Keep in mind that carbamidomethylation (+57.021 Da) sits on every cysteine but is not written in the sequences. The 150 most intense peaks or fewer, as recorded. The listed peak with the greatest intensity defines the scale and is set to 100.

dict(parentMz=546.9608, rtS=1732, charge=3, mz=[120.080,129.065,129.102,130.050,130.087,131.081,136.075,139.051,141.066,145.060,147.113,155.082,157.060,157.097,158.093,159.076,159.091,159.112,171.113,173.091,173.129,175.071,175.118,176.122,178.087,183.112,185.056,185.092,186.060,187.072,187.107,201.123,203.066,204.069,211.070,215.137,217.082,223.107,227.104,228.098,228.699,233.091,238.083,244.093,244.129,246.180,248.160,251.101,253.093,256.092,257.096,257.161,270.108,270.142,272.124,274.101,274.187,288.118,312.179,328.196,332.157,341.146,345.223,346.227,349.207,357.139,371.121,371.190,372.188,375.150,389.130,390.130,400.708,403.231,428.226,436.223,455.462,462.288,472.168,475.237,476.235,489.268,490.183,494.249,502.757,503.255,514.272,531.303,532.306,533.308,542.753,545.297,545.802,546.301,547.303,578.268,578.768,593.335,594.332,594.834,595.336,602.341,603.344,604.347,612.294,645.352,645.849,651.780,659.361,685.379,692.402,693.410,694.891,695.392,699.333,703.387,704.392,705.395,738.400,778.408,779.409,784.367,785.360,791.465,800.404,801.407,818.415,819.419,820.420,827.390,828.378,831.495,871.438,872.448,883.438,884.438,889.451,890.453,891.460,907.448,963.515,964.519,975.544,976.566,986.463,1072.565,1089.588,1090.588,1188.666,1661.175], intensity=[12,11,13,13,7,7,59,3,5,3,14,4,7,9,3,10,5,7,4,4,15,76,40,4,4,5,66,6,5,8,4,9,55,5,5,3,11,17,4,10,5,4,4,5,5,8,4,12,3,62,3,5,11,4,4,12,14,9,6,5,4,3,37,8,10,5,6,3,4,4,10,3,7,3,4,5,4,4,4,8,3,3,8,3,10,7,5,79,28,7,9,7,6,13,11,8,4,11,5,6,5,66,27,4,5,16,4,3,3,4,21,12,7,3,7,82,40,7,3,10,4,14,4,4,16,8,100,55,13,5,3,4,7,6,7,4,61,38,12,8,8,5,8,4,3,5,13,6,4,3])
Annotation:
147.113	y1
246.180	y2
489.268	y4
831.495	y7
975.544	y9
1089.588	y10
545.297	y10^2
1188.666	y11
594.834	y11^2
645.352	y12^2
694.891	y13^2
738.400	y14^2
251.101	b2
129.102	y1-18
130.087	y1-17
1072.565	y10-17
233.091	b2-18
332.157	b3-18
223.107	a2
136.075	imm(Y)
545.802	y10^2 iso1
595.336	y11^2 iso1
645.849	y12^2 iso1
695.392	y13^2 iso1
1090.588	y10 iso1
Interpretation: YSVTVNGSTLKNEVK
Estimated confidence: 90%
Elemental formula: C71H119N19O25; Monoisotopic mass: 1637.8625 Da; Matched intensity: 13%; Bonds covered: 10 of 14; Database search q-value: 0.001

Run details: The peptides come from proteins digested with trypsin. Acquired on Q Exactive HF with HCD.